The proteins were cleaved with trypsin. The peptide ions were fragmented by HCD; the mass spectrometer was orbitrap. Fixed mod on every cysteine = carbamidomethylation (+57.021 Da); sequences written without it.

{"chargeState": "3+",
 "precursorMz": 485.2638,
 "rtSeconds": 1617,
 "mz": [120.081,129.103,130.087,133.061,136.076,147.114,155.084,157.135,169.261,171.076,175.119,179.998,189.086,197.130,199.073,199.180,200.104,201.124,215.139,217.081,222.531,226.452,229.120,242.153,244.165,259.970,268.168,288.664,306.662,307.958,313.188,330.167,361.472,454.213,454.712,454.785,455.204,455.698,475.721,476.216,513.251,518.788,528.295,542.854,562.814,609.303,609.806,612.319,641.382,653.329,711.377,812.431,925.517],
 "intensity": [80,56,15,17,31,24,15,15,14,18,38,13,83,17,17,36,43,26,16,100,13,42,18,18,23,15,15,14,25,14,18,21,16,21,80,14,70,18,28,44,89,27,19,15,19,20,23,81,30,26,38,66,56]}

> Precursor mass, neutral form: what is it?
Result 1452.770 Da; calc: (m/z − 1.00728) × 3.

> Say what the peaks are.
175.12	y1
189.09	a2
199.07	b2-H2O
217.08	b2
306.66	y6++
313.19	internal IAQ
330.17	b3
513.25	y5
518.79	y10-NH3++
562.81	y11++
612.32	y6
711.38	y7
812.43	y8
925.52	y9

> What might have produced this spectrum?
SEIAQLTVVGSHGR
ID confidence: 99%
Runners-up: none found

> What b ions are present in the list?
b2 and b3.

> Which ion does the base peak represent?
It is b2 at m/z 217.081: the first 2 residues (SE), charge 1+.